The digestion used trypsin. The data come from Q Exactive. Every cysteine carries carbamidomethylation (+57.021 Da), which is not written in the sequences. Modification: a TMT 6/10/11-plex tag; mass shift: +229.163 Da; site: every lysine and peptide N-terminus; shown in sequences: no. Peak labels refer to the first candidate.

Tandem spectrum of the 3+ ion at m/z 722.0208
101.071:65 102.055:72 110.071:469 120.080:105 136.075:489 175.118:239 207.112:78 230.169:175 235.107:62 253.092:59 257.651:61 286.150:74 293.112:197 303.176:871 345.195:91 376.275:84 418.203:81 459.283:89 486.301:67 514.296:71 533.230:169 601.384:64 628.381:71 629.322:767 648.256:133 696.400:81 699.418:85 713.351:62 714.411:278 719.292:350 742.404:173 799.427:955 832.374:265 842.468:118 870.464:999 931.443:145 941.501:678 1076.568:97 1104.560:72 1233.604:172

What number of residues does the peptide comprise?
17 residues.

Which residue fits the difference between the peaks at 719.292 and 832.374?
The step is 113.082; leucine or isoleucine (L/I) has residue mass 113.084 and matches it.

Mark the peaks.
b(6) = 870.464, b(5) = 799.427, y(2) = 303.176, b(3) = 629.322, b(7) = 941.501, immonium Y = 136.075, immonium H = 110.071, y(6) = 719.292, a(4) = 714.411, y(7) = 832.374, y(1) = 175.118, int YE = 293.112, intact tag = 230.169, b(4) = 742.404, b(9) = 1233.604, y(4) = 533.230, y(8) = 931.443, y(5) = 648.256, a(6) = 842.468, immonium F = 120.080, a(8) = 1076.568, y(3) = 418.203, int AY-CO = 207.112, y(2)-NH3 = 286.150, immonium E = 102.055, b(8) = 1104.560, b(2) = 514.296, a(2) = 486.301, immonium Q = 101.071, int AY = 235.107, b(2)++ = 257.651, int HD = 253.092

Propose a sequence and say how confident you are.
FHDIGAAYEVLADDDQR 0.99

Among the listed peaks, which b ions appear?
b2, b3, b4, b5, b6, b7, b8 and b9.

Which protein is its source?
J domain-containing protein (NEMVEDRAFT_v1g182231, A7RUW4), residues 67 to 83.

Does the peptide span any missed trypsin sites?
Missed cleavages: none.